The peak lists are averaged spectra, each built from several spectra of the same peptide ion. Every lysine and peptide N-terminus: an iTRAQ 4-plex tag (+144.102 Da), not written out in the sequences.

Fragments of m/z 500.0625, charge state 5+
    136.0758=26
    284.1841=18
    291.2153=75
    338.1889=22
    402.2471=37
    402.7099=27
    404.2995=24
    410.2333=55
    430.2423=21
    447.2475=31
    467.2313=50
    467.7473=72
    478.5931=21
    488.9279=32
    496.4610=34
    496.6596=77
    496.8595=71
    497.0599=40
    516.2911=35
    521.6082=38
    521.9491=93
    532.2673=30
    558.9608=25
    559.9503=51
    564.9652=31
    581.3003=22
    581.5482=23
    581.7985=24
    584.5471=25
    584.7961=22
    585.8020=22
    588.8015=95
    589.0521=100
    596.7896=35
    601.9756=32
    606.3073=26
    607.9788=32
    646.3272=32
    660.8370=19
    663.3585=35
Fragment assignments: 136.0758 imm. Y | 338.1889 b4++ | 402.2471 y3 | 402.7099 b5++ | 410.2333 y6++ | 447.2475 b2-NH3 | 467.2313 b6++ | 467.7473 y7++ | 478.5931 b9+++ | 488.9279 y10+++ | 496.4610 prec-H2O^5 | 496.6596 prec-NH3^5 | 496.8595 prec-NH3^5 isotope | 497.0599 prec-NH3^5 2nd isotope | 516.2911 y4 | 521.6082 b10+++ | 521.9491 y11+++ | 532.2673 y8++ | 559.9503 b11+++ | 564.9652 y12+++ | 596.7896 y9++ | 607.9788 y13+++ | 646.3272 y5-NH3 | 663.3585 y5
Suggested sequence: RYPNEEVKEEDRFNLNR
Estimated probability: 99%
Modifications: only the fixed ones; Formula: C102[13C]6H170N32[15N]2O34; Bonds covered: 11 of 16; From protein: Merozoite surface protein P38 (PFS38, Q8I423); Position in protein: 216-232; Protein's organism: Plasmodium falciparum

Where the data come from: Organism of origin: Plasmodium falciparum. Fragmentation: HCD.